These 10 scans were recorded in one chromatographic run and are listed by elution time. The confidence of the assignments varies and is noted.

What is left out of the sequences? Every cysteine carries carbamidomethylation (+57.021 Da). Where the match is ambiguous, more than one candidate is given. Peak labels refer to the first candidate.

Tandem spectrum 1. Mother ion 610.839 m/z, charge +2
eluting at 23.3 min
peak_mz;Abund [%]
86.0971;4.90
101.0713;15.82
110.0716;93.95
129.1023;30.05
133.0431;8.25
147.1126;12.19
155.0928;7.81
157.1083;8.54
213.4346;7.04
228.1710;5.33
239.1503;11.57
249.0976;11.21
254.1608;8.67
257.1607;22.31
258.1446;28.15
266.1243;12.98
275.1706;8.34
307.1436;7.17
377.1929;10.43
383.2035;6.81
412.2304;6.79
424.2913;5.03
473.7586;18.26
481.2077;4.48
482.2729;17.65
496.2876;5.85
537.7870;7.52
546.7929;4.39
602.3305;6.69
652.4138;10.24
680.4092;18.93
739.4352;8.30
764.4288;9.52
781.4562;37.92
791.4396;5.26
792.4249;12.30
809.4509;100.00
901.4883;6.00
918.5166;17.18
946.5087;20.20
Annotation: 86.0971 (Imm-L/I); 101.0713 (Imm-Q); 110.0716 (Imm-H); 129.1023 (y1-18); 147.1126 (y1); 254.1608 (b2); 257.1607 (y2-18); 258.1446 (y2-17); 266.1243 (int HQ); 275.1706 (y2); 383.2035 (b3); 412.2304 (y3); 473.7586 (b8^2+); 496.2876 (b4); 537.7870 (b9^2+); 602.3305 (precursor-17^2+); 652.4138 (a6); 680.4092 (b6); 781.4562 (a7); 791.4396 (b7-18); 792.4249 (b7-17); 809.4509 (b7); 918.5166 (a8); 946.5087 (b8)
Rank 1: RPEILAEHQK
Confidence in the match: almost certain, 99%
Competing matches: none
Matched intensity: 79% | Cleavages seen: 7 of 9 | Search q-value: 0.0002 | Protein: Fructose-bisphosphate aldolase (FBA1, P14540) | Order taken from the database: R1-P2, L5-A6

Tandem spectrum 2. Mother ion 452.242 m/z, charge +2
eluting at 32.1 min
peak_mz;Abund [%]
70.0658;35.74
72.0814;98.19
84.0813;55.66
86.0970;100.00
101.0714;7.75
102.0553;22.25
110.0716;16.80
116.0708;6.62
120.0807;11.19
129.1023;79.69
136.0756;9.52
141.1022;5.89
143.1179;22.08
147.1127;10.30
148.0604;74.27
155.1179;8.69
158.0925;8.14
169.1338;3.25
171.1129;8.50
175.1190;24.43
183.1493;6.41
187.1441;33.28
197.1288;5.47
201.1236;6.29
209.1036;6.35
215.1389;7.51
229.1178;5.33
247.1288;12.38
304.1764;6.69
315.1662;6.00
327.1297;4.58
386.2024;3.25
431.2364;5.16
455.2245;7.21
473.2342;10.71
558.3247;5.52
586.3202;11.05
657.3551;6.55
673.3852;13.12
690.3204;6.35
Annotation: 72.0814 (Imm-V); 84.0813 (Imm-K-17); 86.0970 (Imm-L/I); 102.0553 (Imm-E); 143.1179 (int GI-28); 148.0604 (y1); 171.1129 (int GI); 229.1178 (y2-18); 247.1288 (y2); 315.1662 (b3); 455.2245 (b5-18); 473.2342 (b5); 558.3247 (a6); 586.3202 (b6); 657.3551 (b7)
Rank 1: KADTGIAVE
Confidence in the match: almost certain, 99%
Competing matches: none
Matched intensity: 57% | Cleavages seen: 5 of 8 | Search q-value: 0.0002 | Order taken from the database: K1-D3, T4-G5

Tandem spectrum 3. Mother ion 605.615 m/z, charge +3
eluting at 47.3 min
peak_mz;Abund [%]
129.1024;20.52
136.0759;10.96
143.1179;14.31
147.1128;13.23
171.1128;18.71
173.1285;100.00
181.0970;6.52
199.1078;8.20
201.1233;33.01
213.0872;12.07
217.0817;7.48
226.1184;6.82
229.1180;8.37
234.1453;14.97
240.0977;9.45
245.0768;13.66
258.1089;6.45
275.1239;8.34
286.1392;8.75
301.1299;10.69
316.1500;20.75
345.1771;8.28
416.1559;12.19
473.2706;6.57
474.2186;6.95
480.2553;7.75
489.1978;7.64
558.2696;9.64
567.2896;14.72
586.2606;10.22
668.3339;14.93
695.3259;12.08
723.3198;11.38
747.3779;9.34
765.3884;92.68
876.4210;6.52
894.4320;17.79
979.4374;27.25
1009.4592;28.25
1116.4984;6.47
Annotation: 129.1024 (y1-18); 136.0759 (Imm-Y); 143.1179 (a2); 147.1128 (y1); 171.1128 (b2); 234.1453 (y2); 345.1771 (y3-18); 474.2186 (y4-17); 979.4374 (y8); 1116.4984 (y9)
Rank 1: IGLDYHHPDFEQESK
Confidence in the match: highly likely, 90%
Competing matches: none
Matched intensity: 21% | Cleavages seen: 5 of 14 | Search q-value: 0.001 | Protein: Heat shock protein homolog SSE1 (SSE1, P32589) | Order taken from the database: I1-G2, L3-H6, P8-E13

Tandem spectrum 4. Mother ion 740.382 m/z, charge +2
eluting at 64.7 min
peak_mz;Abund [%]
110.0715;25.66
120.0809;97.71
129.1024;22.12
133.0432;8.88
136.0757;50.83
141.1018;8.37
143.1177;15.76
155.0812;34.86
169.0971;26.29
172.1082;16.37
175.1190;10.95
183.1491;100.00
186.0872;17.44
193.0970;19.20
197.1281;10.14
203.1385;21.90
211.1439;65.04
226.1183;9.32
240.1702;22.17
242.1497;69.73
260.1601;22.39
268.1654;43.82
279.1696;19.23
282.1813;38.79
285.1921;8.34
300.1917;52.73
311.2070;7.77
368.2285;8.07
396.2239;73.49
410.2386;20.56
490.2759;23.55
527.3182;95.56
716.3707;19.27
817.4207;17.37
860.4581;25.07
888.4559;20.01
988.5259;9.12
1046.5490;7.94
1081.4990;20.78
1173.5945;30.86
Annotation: 120.0809 (Imm-F); 136.0757 (Imm-Y); 193.0970 (a2); 279.1696 (y2); 490.2759 (b4); 716.3707 (b6); 817.4207 (b7); 860.4581 (a8); 888.4559 (b8)
Rank 1: GYLRPETAQGQFL
Confidence in the match: more likely than not, 80%
Competing matches: none

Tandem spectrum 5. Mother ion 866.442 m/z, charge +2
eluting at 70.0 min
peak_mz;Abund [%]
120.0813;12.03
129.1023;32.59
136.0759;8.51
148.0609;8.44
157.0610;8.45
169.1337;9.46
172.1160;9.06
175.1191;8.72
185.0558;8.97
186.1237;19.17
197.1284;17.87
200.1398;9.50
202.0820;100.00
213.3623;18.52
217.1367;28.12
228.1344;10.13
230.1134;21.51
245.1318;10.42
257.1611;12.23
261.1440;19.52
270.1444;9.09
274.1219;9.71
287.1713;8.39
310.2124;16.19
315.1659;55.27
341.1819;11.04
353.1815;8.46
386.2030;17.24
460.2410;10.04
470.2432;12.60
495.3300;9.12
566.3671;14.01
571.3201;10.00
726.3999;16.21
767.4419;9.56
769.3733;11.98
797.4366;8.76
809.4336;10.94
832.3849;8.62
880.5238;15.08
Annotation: 148.0609 (y1); 185.0558 (b2-17); 202.0820 (b2); 257.1611 (int AGK); 261.1440 (y2); 287.1713 (a3); 310.2124 (int PVI); 315.1659 (b3); 386.2030 (b4); 470.2432 (int PVIC); 571.3201 (b6); 767.4419 (b8); 880.5238 (b9)
Rank 1: SNLAGKPVICATQMLE
Confidence in the match: almost certain, 99%
Competing matches: none
Matched intensity: 45% | Cleavages seen: 8 of 15 | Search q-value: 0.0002 | Protein: Pyruvate kinase 1 (CDC19, P00549) | Order taken from the database: S1-N2, G5-K6, P7-V8, C10-M14

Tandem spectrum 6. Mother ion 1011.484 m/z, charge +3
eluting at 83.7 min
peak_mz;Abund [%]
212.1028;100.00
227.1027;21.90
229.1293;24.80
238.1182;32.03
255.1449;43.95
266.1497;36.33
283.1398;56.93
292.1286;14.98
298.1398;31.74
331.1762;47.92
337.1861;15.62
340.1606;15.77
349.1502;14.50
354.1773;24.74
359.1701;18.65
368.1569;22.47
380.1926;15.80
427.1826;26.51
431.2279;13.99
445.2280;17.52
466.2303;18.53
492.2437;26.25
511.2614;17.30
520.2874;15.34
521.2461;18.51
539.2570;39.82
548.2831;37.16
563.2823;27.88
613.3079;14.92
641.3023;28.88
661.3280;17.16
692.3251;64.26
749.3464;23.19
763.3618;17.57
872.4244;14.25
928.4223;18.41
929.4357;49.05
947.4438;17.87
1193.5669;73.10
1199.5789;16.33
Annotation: 445.2280 (y4); 661.3280 (b7); 872.4244 (b10); 928.4223 (y9); 1193.5669 (y12); 1199.5789 (b15)
Rank 1: LYQAGGAPGGAAGGAPGGFPGGAPPAPEAEGPTVE
Confidence in the match: about even, 60%
Competing matches: none

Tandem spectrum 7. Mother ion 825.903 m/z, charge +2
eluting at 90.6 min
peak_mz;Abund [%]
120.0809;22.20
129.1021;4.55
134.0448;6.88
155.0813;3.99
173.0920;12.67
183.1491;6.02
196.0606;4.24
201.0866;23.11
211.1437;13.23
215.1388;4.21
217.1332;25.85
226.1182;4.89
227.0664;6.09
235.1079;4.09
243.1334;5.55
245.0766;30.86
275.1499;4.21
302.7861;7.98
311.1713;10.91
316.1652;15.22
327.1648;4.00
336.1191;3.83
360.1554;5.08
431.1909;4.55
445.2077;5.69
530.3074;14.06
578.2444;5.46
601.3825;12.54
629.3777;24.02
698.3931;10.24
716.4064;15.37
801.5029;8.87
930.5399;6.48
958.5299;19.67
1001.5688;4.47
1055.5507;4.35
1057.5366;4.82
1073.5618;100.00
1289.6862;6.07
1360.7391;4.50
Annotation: 120.0809 (Imm-F); 134.0448 (y1); 173.0920 (int AE-28); 183.1491 (int PI-28); 201.0866 (int AE); 211.1437 (int PI); 215.1388 (int IE-28); 243.1334 (int IE); 245.0766 (y2-18); 316.1652 (int PFA); 360.1554 (int DPF); 431.1909 (int DPFA); 445.2077 (int PFAE); 530.3074 (b4); 578.2444 (y5); 601.3825 (a5); 629.3777 (b5); 698.3931 (b6-18); 716.4064 (b6); 930.5399 (a8); 958.5299 (b8); 1055.5507 (b9-18); 1073.5618 (b9)
Rank 1: RYPIVSIEDPFAED
Confidence in the match: highly likely, 90%
Competing matches: none
Matched intensity: 76% | Cleavages seen: 6 of 13 | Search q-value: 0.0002 | Order taken from the database: R1-I4, I7-E8, P10-E13

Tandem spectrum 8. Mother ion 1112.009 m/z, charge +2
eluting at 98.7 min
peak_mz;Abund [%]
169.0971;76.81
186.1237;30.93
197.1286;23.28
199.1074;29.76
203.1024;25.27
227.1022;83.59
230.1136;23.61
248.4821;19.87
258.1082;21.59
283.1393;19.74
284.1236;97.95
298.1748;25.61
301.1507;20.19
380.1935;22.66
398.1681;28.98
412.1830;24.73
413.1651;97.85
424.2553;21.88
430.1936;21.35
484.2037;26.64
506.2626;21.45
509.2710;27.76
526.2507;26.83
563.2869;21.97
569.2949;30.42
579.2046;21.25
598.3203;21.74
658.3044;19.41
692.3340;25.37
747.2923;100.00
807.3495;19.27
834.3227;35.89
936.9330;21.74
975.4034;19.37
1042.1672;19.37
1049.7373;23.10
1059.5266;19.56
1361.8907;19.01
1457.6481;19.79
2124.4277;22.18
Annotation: 169.0971 (b2); 484.2037 (b5); 506.2626 (y4); 563.2869 (y5); 692.3340 (y6); 807.3495 (y7)
Rank 1: APEGELGDSLQTAFDEGKDLM
Confidence in the match: highly likely, 90%
Competing matches: none
Matched intensity: 15% | Cleavages seen: 6 of 20 | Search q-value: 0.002 | Protein: Eukaryotic translation initiation factor 5A-1 (HYP2, P23301) | Order taken from the database: A1-P2, E3-E5, L6-F14, K18-M21

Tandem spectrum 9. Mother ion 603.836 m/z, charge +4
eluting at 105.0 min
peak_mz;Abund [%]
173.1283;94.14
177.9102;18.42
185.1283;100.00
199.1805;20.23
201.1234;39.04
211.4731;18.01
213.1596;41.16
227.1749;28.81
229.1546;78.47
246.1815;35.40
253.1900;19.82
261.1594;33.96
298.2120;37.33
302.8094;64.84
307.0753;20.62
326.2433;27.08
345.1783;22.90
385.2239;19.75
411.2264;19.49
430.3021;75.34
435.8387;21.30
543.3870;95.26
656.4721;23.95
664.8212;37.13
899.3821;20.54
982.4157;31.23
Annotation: 173.1283 (a2); 185.1283 (int LA); 199.1805 (int IL-28); 201.1234 (b2); 213.1596 (int VI); 227.1749 (int IL); 229.1546 (y2-17); 246.1815 (y2); 298.2120 (int ILA); 345.1783 (int SEK); 430.3021 (y4); 543.3870 (y5); 656.4721 (y6); 664.8212 (b12^2+)
Rank 1: SLKPNDAESEKEVIDTILALVK
Confidence in the match: highly likely, 90%
Competing matches: none
Matched intensity: 70% | Cleavages seen: 6 of 21 | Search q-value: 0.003 | Protein: Pyruvate decarboxylase isozyme 1 (PDC1, P06169) | Order taken from the database: S1-L2, K3-E12, V13-T16, A19-L20, V21-K22

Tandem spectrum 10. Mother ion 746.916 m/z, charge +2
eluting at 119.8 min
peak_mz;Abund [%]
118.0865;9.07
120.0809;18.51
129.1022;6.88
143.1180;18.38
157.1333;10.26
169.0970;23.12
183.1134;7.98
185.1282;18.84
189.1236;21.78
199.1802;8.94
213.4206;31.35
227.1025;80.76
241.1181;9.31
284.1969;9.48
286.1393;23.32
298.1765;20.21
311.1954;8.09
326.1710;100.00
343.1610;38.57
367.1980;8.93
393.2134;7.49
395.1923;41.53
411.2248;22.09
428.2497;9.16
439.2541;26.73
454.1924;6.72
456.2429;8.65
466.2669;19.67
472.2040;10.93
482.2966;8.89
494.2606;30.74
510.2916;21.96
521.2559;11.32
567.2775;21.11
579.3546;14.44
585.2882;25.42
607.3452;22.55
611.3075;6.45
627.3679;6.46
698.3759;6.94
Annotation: 118.0865 (y1); 189.1236 (y2); 284.1969 (y3-18); 286.1393 (b3); 326.1710 (int PEV); 343.1610 (b4); 395.1923 (int PAPE); 411.2248 (int EIPA); 428.2497 (a5); 439.2541 (int PEVL); 456.2429 (b5); 494.2606 (int PAPEV); 510.2916 (int PEVLA); 567.2775 (b6-18); 585.2882 (b6); 607.3452 (int PAPEVL); 627.3679 (y6); 698.3759 (b7)
Rank 1: GDLGIEIPAPEVLAV
Confidence in the match: almost certain, 99%
Competing matches: none
Matched intensity: 55% | Cleavages seen: 8 of 14 | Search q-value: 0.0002 | Protein: Pyruvate kinase 1 (CDC19, P00549) | Order taken from the database: G1-L3, P8-A9, P10-L13

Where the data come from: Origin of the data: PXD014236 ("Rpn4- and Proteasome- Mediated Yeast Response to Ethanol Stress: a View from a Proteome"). The sample derives from Saccharomyces cerevisiae. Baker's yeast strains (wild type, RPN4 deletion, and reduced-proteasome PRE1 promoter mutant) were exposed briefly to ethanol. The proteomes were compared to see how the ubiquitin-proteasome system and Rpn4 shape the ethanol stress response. Recorded for this sample: medium: YPD. Protein digestion was performed with trypsin. Acquisition instrument: Q Exactive HF.